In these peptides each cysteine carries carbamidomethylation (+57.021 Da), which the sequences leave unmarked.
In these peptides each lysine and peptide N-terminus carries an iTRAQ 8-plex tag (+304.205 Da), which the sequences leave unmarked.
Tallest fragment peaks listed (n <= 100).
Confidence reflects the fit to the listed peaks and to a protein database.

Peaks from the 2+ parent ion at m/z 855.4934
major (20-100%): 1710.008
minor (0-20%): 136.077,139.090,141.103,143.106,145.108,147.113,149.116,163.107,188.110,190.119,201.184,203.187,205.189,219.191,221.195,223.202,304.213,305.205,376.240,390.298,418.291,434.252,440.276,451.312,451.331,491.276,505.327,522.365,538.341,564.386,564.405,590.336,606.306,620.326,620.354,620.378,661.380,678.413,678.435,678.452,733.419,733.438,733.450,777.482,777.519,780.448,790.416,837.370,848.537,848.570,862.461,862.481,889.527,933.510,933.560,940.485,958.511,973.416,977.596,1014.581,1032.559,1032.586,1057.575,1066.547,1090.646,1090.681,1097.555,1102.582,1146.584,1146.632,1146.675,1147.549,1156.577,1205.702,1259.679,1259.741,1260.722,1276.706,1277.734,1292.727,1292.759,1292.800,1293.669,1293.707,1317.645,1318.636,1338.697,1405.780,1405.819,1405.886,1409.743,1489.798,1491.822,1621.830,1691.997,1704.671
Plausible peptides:
  ISDLEAVNLK (99%)
Modified residues: only the fixed ones
Precursor error: -27.0 ppm
Intensity explained: 53%
Bond coverage: 9 of 9
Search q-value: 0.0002
Observed mass: 1708.972 Da
Order not shown by the fragments: none
Matched peaks: 390.298 a1 | 418.291 b1 | 451.312 y1 | 505.327 b2 | 564.405 y2 | 620.354 b3 | 678.452 y3 | 733.438 b4 | 777.519 y4 | 848.537 y5 | 862.481 b5 | 933.510 b6 | 977.596 y6 | 1014.581 b7-H2O | 1032.586 b7 | 1090.681 y7 | 1146.632 b8 | 1205.702 y8 | 1259.741 b9 | 1292.727 y9 | 1710.008 precursor

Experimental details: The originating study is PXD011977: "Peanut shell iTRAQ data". The sample analysed here came from Arachis hypogaea. Recorded for this sample: run type: fraction series; material: shell; extract: high-pH reversed-phase peptide fraction; itraq channels: mixed treatment conditions. Peptides were generated by digestion with trypsin. MS/MS acquired on TripleTOF 5600.